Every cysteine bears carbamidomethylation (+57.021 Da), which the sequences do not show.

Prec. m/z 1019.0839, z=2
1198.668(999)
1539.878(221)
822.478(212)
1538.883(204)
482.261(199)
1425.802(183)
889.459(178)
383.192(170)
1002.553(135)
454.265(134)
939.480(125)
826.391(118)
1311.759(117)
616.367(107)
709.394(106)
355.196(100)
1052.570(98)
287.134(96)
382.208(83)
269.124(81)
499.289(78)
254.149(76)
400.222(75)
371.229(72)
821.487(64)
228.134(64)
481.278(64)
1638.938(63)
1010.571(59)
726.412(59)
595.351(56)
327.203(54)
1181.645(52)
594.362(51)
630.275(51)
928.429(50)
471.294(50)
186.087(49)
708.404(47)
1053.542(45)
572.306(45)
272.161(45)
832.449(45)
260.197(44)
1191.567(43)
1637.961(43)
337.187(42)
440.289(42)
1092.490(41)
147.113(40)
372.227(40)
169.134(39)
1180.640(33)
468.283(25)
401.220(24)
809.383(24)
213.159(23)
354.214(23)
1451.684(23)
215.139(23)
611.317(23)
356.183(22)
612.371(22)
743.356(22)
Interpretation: QGTLVLNIPVIGTDNEILK, probability 99%
Modifications: none; Formula: C91H157N23O29; Calculated mass: 2036.1518 Da; Precursor mass error: +0.7 ppm; Bonds covered: 13 of 18; From protein: Hexapeptide transferase family protein (Bd1684, Q6MMF0); Order not shown by the fragments: Q1-G2, P9-V10, T13-D14, N15-I17
Fragment annotation: y_1 = 147.113; y_2 = 260.197; y_5 = 616.367; y_7 = 832.449; y_8 = 889.459; y_9 = 1002.553; y_11 = 1198.668; y_12 = 1311.759; y_13 = 1425.802; y_14 = 1538.883; y_15 = 1637.961; b_2 = 186.087; b_3 = 287.134; b_4 = 400.222; b_5 = 499.289; b_6 = 612.371; b_7 = 726.412; y_11-H2O = 1180.640; y_11-NH3 = 1181.645; b_3-H2O = 269.124; b_4-H2O = 382.208; b_4-NH3 = 383.192; b_5-H2O = 481.278; b_5-NH3 = 482.261; b_6-H2O = 594.362; b_6-NH3 = 595.351; b_7-H2O = 708.404; b_7-NH3 = 709.394; b_8-H2O = 821.487; b_8-NH3 = 822.478; a_4 = 372.227; a_5 = 471.294; parent-NH3++ = 1010.571; LV internal = 213.159; TL internal = 215.139; LN internal = 228.134; GTL-H2O internal = 254.149; GTL internal = 272.161; VLN internal = 327.203; GTLV internal = 371.229; LVLN internal = 440.289; PVIGT internal = 468.283; y_14 iso1 = 1539.878

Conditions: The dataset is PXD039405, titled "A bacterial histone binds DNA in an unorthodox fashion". The proteins were cleaved with trypsin. Fragmentation was carried out by HCD.